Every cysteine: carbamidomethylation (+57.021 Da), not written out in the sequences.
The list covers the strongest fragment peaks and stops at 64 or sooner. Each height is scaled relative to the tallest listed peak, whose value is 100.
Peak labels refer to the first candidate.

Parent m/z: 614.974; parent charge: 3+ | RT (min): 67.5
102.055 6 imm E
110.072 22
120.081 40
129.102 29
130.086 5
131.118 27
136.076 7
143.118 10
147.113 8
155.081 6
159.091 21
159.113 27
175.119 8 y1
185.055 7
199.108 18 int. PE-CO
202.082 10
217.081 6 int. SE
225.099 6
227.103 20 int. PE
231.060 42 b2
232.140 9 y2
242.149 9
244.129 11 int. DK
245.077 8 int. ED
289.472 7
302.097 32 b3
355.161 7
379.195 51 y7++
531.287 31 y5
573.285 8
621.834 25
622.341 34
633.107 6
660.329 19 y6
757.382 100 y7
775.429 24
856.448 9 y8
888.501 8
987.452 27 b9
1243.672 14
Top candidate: DDALSEDKLVPEGIEGR (0.99)
Matched intensity: 52%
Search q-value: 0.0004
Precursor neutral mass: 1841.900 Da
Peptide ends: one end was not made by the enzyme

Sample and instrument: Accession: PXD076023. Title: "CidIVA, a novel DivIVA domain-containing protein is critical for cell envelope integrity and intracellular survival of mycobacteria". The study examines the function of DivIVA-domain proteins of Mycobacterium smegmatis, here the interaction partners of Msm5083 in lipid biogenesis. Anti-FLAG immunoprecipitates from a strain expressing 3XFLAG-tagged Msm5083 and from a control strain carrying the empty 3XFLAG vector, both grown 12 h, were compared in four biological replicates each. Recorded for this sample: organism: Mycobacterium smegmatis; material: cell lysate immunoprecipitate; treatment: anti-FLAG pull-down; time: 12 h growth. Proteolysis: trypsin. The peptide ions were fragmented by HCD; the mass spectrometer was orbitrap.